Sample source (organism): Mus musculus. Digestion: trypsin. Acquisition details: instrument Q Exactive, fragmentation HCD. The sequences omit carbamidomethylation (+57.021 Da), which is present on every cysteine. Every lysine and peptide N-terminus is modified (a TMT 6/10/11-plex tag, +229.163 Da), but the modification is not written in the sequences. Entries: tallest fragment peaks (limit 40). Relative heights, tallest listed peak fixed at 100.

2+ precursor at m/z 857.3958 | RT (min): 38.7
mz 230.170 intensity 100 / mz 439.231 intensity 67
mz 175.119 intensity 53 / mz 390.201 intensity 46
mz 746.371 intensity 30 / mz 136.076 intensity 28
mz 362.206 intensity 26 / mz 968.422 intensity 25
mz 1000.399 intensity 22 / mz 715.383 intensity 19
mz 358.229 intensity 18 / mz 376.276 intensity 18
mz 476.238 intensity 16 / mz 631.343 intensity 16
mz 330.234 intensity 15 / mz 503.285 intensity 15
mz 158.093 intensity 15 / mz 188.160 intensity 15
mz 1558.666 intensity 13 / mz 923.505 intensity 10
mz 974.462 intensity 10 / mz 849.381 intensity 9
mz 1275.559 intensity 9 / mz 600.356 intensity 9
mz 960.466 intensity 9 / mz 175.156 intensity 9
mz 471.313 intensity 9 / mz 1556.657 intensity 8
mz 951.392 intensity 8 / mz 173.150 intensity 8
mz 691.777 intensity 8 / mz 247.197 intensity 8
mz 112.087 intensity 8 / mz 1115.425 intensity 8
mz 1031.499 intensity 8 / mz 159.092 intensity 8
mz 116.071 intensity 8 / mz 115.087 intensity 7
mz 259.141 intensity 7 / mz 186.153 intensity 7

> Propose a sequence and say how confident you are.
CLQDNNWDYTR, probability 0.99

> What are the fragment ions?
112.087: immonium R-NH3 | 136.076: immonium Y | 158.093: y1-NH3 | 159.092: immonium W | 175.119: y1 | 230.170: intact tag | 259.141: y2-NH3 | 362.206: a1 | 390.201: b1 | 439.231: y3 | 503.285: b2 | 631.343: b3 | 746.371: b4 | 951.392: y7-NH3 | 968.422: y7 | 974.462: b6 | 1275.559: b8
Probably mixed in: QLEDMNAYCGER (2+, m/z 857.89): 471.313: b2 | 600.356: b3 | 715.383: b4 | 960.466: b6 | 1000.399: y8 | 1031.499: b7 | 1115.425: y9